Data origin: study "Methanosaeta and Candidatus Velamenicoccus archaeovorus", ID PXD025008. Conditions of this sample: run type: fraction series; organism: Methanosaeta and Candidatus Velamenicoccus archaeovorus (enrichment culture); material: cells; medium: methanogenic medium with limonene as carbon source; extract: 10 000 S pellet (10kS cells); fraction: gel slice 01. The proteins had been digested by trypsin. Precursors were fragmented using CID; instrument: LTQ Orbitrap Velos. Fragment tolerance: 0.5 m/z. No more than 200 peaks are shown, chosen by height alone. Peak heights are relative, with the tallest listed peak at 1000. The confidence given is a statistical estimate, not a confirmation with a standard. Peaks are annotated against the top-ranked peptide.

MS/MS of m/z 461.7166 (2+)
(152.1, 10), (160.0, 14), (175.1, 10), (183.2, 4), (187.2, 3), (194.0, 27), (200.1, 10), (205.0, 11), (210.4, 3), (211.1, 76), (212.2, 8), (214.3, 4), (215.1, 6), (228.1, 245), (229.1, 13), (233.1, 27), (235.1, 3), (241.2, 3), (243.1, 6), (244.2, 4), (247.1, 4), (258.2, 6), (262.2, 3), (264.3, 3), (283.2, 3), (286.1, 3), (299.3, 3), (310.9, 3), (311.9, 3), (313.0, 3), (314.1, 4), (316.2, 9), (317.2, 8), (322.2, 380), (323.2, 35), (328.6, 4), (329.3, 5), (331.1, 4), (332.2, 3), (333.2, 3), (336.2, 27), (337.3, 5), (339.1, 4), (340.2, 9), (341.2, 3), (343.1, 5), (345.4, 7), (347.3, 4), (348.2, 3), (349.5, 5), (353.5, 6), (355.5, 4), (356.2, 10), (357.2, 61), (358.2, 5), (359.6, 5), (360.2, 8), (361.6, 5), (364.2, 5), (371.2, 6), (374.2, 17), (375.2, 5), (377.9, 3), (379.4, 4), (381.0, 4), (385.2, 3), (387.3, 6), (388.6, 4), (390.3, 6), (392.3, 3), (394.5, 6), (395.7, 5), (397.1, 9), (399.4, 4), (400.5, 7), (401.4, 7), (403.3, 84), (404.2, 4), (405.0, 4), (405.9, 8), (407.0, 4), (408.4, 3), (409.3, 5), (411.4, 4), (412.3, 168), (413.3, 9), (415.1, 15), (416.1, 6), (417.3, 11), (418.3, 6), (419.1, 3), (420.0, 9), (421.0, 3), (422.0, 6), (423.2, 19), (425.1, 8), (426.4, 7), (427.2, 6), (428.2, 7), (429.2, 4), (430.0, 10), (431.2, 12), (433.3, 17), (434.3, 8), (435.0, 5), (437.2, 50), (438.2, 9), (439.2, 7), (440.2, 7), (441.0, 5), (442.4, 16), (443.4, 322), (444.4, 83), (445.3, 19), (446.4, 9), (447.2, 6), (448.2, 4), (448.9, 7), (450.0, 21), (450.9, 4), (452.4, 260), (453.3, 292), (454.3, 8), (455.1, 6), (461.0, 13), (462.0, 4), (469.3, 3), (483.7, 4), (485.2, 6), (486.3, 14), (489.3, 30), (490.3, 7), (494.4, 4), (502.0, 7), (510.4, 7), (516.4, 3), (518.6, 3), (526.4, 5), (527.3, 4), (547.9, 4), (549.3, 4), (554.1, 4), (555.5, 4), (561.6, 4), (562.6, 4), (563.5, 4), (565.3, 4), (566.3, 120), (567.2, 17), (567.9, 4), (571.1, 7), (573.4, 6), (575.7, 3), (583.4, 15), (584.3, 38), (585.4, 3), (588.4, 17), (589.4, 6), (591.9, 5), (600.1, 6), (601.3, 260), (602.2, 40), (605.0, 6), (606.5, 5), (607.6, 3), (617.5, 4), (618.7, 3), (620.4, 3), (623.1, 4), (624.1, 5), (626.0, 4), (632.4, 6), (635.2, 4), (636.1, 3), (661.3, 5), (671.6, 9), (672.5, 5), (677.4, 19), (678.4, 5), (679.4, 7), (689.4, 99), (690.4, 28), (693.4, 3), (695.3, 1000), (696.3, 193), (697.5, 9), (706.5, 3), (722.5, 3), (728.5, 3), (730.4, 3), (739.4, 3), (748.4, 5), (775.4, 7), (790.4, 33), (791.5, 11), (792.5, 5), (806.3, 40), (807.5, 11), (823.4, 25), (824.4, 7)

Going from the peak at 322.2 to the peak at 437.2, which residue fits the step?
The step is 115.0; aspartate (D) has residue mass 115.0 and matches it.

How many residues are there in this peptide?
Peptide length = 7 residues.

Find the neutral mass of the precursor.
921.419 Da, which is the difference m/z − 1.00728 multiplied by 2.

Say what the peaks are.
322.2 → y2 +FR
437.2 → y3 +D
566.3 → y4 +E
695.3 → y5 +E
823.4 → y6 +Q
412.3 → y6²⁺
228.1 → b2 +VQ
357.2 → b3 +E
601.3 → b5 +ED
806.3 → y6-NH3
403.3 → y6-H2O²⁺
211.1 → b2-NH3
584.3 → b5-NH3
358.2 → b3 iso1
438.2 → y3 iso1
567.2 → y4 iso1
585.4 → b5-NH3 iso1
602.2 → b5 iso1
696.3 → y5 iso1
807.5 → y6-NH3 iso1
824.4 → y6 iso1

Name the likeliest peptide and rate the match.
VQEEDFR
Confidence: very high

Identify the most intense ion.
m/z 695.3 is due to y5, that is, the last 5 residues (EEDFR), charge 1+.